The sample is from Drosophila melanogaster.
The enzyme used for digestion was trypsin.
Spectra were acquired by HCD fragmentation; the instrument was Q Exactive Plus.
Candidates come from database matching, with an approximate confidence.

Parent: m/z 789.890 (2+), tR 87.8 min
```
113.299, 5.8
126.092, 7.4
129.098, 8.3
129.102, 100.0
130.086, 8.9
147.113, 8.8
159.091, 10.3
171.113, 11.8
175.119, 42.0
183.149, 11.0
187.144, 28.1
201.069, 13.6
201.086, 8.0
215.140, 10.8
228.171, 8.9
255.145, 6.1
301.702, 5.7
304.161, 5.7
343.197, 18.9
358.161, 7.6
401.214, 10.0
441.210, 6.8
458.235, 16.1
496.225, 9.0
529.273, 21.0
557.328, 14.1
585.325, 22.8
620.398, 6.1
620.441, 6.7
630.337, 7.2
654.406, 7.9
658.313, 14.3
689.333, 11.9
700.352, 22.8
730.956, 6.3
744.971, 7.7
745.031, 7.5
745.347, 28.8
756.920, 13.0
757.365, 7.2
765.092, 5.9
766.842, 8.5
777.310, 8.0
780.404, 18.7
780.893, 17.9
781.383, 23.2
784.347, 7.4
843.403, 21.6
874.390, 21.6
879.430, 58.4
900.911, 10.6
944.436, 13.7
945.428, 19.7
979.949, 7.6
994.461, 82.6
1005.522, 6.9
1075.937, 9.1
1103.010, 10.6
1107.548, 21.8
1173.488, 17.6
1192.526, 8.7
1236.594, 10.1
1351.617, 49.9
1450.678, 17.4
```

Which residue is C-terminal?
That is arginine (R).

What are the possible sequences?
KVDELN[Deamidated]GYLNQER (confidence 0.99)

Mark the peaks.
{"994.461": "y8", "879.430": "y7", "1351.617": "y11", "175.119": "y1", "781.383": "prec-NH3²⁺", "585.325": "b5", "700.352": "b6", "1107.548": "y9", "343.197": "b3", "780.893": "prec-H2O²⁺", "1450.678": "y12", "557.328": "a5", "1236.594": "y10", "228.171": "b2", "358.161": "DEL internal", "757.365": "b7", "304.161": "y2"}